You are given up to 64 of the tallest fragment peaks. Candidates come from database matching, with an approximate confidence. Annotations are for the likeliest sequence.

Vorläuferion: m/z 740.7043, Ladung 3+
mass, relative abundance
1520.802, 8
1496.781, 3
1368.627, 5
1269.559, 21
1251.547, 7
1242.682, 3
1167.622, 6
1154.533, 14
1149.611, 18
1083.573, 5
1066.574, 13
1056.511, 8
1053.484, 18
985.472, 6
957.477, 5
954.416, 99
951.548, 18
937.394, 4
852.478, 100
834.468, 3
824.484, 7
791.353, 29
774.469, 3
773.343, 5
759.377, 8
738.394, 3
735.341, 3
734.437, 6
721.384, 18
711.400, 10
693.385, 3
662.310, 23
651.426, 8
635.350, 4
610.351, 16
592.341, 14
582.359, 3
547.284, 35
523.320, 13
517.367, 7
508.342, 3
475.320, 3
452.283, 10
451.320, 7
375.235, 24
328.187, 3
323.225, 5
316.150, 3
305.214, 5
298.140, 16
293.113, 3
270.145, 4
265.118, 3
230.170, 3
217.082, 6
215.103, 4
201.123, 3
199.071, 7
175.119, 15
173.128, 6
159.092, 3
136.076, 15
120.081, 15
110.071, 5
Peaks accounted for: 175.12 y1; 375.24 y3; 547.28 y5; 662.31 y6; 791.35 y7; 954.42 y8; 1053.48 y9; 1154.53 y10; 1269.56 y11; 1368.63 y12; 452.28 b1; 523.32 b2; 610.35 b3; 852.48 b5; 951.55 b6; 1066.57 b7; 1167.62 b8; 773.34 y7-H2O; 937.39 y8-NH3; 1251.55 y11-H2O; 592.34 b3-H2O; 721.38 b4-H2O; 834.47 b5-H2O; 1149.61 b8-H2O; 582.36 a3; 824.48 a5; 173.13 internal-TV-CO; 199.07 internal-SE-H2O; 201.12 internal-TV; 215.10 internal-VD; 217.08 internal-SE; 265.12 internal-YE-CO; 293.11 internal-YE; 298.14 internal-VDT-H2O; 316.15 internal-VDT; 328.19 internal-IVD; 120.08 immonium F; 136.08 immonium Y; 305.21 cleaved tag
Best hit: [TMTpro]-FASEIVDTVYEDGDSIR [confident, 99%]
Chemical formula: C91[13C]7H151N21[15N]2O35 | Calculated mass: 2219.0918 Da | Error: -0.3 ppm | Share of listed intensity explained: 83% | Cleavages seen: 13 of 16 | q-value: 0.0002 | Residues whose order the peaks leave open: E4-I5, G13-D14, S15-I16

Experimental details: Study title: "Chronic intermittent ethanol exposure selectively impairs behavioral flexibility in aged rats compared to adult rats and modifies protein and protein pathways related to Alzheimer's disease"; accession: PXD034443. This one is from Rattus norvegicus. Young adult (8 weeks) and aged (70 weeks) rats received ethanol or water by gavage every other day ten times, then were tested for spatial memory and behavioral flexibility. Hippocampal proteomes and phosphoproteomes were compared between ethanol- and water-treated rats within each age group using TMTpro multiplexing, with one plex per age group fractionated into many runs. Protease used: trypsin. The measurements were made on Q Exactive HF.